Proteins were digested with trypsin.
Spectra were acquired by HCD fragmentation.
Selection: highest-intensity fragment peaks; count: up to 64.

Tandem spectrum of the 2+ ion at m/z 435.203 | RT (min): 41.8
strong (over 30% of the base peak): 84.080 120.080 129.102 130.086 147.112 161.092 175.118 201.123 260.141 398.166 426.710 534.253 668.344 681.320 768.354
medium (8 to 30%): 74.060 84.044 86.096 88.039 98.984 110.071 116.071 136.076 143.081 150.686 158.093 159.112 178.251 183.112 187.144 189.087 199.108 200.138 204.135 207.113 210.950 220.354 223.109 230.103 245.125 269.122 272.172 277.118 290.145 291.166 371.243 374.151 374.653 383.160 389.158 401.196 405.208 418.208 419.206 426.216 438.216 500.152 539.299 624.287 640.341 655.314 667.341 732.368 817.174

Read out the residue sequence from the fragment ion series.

Given a precursor m/z of 435.203 and a charge of 2+, the neutral mass equals 868.391 Da.

With water plus a proton (19.018) as the starting point, the y ladder from the C-terminus reads:
y1 147.112: +128.094 = K
y2 204.135: +57.023 = G
y3 291.166: +87.031 = S
y4 405.208: +114.042 = N
y5 534.253: +129.045 = E
y6 681.320: +147.067 = F
y7 768.354: +87.034 = S
Last y -> MH+ (whole peptide): 101.04 = T

Peptide match TSFENSGK; calc. mass 868.393 Da.

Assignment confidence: very high
Peak labels:
- 147.112: y1 +K
- 204.135: y2 +G
- 291.166: y3 +S
- 405.208: y4 +N
- 534.253: y5 +E
- 681.320: y6 +F
- 768.354: y7 +S
- 189.087: b2 +TS
- 129.102: y1-H2O
- 130.086: y1-NH3
- 74.060: a1
- 161.092: a2
- 84.044: Imm-E-H2O
- 84.080: Imm-K-NH3
- 120.080: Imm-F